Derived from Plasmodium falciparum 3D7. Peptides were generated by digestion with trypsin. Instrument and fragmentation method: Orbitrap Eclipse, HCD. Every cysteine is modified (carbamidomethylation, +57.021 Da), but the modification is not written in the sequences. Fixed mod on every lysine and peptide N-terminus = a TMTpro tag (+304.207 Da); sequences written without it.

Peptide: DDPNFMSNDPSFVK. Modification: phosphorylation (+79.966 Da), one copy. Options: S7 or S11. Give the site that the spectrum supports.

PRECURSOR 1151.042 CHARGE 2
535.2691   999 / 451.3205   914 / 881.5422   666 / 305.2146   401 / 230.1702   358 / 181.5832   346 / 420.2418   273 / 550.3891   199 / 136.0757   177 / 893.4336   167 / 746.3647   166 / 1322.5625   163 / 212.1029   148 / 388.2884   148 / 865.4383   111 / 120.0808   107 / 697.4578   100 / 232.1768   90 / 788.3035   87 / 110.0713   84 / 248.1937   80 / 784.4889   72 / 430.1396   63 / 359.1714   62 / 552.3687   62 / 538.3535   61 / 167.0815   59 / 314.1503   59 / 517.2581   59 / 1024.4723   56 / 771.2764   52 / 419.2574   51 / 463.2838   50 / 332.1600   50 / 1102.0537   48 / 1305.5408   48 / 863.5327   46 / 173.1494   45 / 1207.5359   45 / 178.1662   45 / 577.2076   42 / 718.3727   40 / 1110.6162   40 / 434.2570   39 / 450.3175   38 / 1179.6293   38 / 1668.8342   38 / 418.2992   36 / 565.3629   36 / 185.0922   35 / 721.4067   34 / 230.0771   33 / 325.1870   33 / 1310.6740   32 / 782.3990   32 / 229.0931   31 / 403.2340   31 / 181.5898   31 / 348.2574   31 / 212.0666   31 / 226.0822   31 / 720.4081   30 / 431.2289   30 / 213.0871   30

For y4 at 784.4889, y5 at 881.5422 and y7 at 1110.6162, S7 gives a match and placement on S11 gives none. site: S7 | peptide: DDPNFMS[Phospho]NDPSFVK.

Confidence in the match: confident, 99%
Explained peaks: y1 451.32, y2 550.39, y3 697.46, y4 784.49, y5 881.54, y7 1110.62, b1 420.24, b2 535.27, b4 746.36, b5 893.43, b6 1024.47, y5-H2O 863.53, y8-H3PO4 1179.63, y9-H3PO4 1310.67, y12-H3PO4 1668.83, b2-H2O 517.26, b8-H3PO4 1207.54, b9-H3PO4 1322.56, a4 718.37, a5 865.44, prec-H3PO4++ 1102.05, PS-H2O internal 167.08, PS internal 185.09, PN internal 212.10, DP internal 213.09, ND internal 230.08, PSF-H2O internal 314.15, PSF internal 332.16, PNF internal 359.17, PSFV internal 431.23, Imm-F 120.08, tag ion 305.21